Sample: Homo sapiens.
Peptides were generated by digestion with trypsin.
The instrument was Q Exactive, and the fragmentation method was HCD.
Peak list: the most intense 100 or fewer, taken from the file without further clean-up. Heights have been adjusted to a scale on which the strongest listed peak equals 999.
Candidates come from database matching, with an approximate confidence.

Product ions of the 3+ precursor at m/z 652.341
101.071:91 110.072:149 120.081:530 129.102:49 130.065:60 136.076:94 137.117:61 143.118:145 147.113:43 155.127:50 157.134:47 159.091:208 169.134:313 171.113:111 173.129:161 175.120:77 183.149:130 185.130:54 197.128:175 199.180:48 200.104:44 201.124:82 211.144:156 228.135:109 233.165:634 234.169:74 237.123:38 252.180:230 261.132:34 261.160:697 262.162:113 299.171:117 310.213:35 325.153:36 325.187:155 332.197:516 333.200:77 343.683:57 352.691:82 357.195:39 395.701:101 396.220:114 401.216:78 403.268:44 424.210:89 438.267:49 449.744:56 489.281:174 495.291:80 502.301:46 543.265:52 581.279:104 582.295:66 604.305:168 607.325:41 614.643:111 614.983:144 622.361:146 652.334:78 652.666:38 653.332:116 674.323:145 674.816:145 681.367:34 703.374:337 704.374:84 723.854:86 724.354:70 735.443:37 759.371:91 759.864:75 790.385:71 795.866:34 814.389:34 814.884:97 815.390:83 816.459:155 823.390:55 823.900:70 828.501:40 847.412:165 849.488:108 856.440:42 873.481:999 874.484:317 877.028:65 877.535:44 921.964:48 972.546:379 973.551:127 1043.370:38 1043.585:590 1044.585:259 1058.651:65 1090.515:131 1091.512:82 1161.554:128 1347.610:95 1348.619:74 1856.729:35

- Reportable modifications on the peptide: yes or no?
  Yes, the peptide bears a heavy SILAC label on K18.

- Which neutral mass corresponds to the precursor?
  1954.001 Da; that is (m/z − 1.00728) times 3.

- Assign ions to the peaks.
  155.127 y1 | 252.180 y2 | 582.295 y5 | 790.385 y7 | 395.701 y7^2 | 847.412 y8 | 424.210 y8^2 | 1090.515 y10 | 1161.554 y11 | 581.279 y11^2 | 1347.610 y12 | 674.323 y12^2 | 723.854 y13^2 | 759.371 y14^2 | 823.390 y15^2 | 614.643 y17^3 | 211.144 b2 | 310.213 b3 | 438.267 b4 | 137.117 y1-H2O | 234.169 y2-H2O | 814.389 y15-H2O^2 | 814.884 y15-NH3^2 | 183.149 a2 | 652.334 prec^3 | 299.171 int(VQA) | 325.187 int(PVQ) | 396.220 int(PVQA) | 495.291 int(PVQAV) | 681.367 int(PVQAVW) | 101.071 imm(Q) | 110.072 imm(H) | 159.091 imm(W) | 614.983 y17^3 M+1 | 652.666 prec^3 M+1 | 724.354 y13^2 M+1 | 815.390 y15-NH3^2 M+1 | 1091.512 y10 M+1 | 1348.619 y12 M+1

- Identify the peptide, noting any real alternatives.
  1) IPVQAVWAGWGHASENPK[Label:13C(6)15N(2)]: 99%